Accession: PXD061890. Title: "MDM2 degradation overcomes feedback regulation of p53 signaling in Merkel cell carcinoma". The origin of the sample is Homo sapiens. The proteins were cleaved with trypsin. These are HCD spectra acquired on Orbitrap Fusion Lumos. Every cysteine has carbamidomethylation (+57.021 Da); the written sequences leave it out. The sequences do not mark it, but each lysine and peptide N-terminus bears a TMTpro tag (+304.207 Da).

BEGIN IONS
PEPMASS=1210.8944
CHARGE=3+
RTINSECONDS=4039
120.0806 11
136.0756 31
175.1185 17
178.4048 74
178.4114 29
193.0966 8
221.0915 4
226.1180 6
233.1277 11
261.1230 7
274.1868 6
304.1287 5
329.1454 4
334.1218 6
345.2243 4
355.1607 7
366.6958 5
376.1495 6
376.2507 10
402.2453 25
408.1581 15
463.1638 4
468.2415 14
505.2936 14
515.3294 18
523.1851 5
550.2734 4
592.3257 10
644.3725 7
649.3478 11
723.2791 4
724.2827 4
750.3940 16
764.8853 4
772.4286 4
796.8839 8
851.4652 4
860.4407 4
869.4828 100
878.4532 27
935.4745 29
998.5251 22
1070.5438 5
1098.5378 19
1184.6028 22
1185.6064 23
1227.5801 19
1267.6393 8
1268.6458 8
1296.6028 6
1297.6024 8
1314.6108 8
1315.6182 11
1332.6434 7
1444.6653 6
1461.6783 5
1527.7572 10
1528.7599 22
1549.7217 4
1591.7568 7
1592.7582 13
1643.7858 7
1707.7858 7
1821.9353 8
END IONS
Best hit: AESGTQGYESFSYGGVDPYM(ox)WEPQELGAVR
Assignment confidence: 99%
PTMs: oxidation on M20; Formula: C155[13C]7H233N37[15N]2O54S; Calculated monoisotopic mass: 3629.6581 Da; Precursor mass error: +0.9 ppm; Bond coverage: 22 of 29; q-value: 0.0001; From protein: Rabenosyn-5 (RBSN, Q9H1K0); Protein positions: 71-100; Protein's organism: Homo sapiens
Explained peaks:
120.0806,Imm-F
136.0756,Imm-Y
175.1185,y1+
193.0966,int(GY-CO)
221.0915,int(GY)
226.1180,int(PQ)
233.1277,int(PY-CO)
261.1230,int(PY)
274.1868,y2+
329.1454,int(GGVD)
334.1218,int(M(ox)W)
345.2243,y3+
355.1607,int(EPQ)
376.1495,int(DPY)
376.2507,b1+
402.2453,y4+
408.1581,int(PYM(ox))
463.1638,int(M(ox)WE)
468.2415,int(PQEL)
505.2936,b2+
515.3294,y5+
523.1851,int(DPYM(ox))
592.3257,b3+
644.3725,y6+
649.3478,b4+
723.2791,int(PYM(ox)WE)
750.3940,b5+
772.4286,y7+
851.4652,y8-H2O+
860.4407,b6-H2O+
869.4828,y8+
878.4532,b6+
935.4745,b7+
998.5251,y9+
1070.5438,a8+
1098.5378,b8+
1184.6028,y10+
1185.6064,y10+ iso1
1227.5801,b9+
1267.6393,y11-CH4SO+
1268.6458,y11-CH4SO+ iso1
1296.6028,b10-H2O+
1297.6024,b10-H2O+ iso1
1314.6108,b10+
1315.6182,b10+ iso1
1444.6653,b11-NH3+
1461.6783,b11+
1527.7572,y13-CH4SO+
1591.7568,y13+
1592.7582,y13+ iso1